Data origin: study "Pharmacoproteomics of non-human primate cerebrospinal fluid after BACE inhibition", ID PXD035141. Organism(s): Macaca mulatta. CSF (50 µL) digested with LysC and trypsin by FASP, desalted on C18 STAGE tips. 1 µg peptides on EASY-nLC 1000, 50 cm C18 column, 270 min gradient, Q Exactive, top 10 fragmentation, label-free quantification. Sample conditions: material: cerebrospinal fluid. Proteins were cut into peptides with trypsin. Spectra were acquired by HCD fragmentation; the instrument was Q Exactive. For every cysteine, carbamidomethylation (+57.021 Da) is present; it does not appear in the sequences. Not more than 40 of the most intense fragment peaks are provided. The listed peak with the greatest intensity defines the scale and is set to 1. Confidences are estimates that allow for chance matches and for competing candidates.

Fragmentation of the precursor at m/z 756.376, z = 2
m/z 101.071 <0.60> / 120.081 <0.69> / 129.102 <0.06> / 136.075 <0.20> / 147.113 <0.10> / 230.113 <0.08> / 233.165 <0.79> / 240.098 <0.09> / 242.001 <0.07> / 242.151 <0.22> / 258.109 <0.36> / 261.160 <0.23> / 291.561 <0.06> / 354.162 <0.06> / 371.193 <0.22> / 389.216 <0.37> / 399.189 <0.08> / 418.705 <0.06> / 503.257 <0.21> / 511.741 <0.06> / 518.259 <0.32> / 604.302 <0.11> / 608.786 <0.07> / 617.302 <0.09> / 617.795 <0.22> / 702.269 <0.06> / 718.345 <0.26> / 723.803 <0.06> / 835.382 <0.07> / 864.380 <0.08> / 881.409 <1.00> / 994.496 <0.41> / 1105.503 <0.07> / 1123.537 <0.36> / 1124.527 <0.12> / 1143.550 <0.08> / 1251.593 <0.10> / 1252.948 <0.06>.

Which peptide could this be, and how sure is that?
FLQEIYNTNNQK
P(correct): 0.99

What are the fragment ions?
imm. Q at 101.07, imm. F at 120.08, y1-H2O at 129.10, imm. Y at 136.08, y1 at 147.11, internal QE-CO at 230.11, a2 at 233.17, internal QE-H2O at 240.10, internal LQ at 242.15, internal QE at 258.11, b2 at 261.16, internal LQE at 371.19, b3 at 389.22, y4 at 503.26, b4 at 518.26, y5 at 604.30, y10-H2O++ at 617.30, y10-NH3++ at 617.80, y6 at 718.35, y7-NH3 at 864.38, y7 at 881.41, y8 at 994.50, b9 at 1123.54, y10 at 1251.59

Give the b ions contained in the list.
b2, b3, b4 and b9.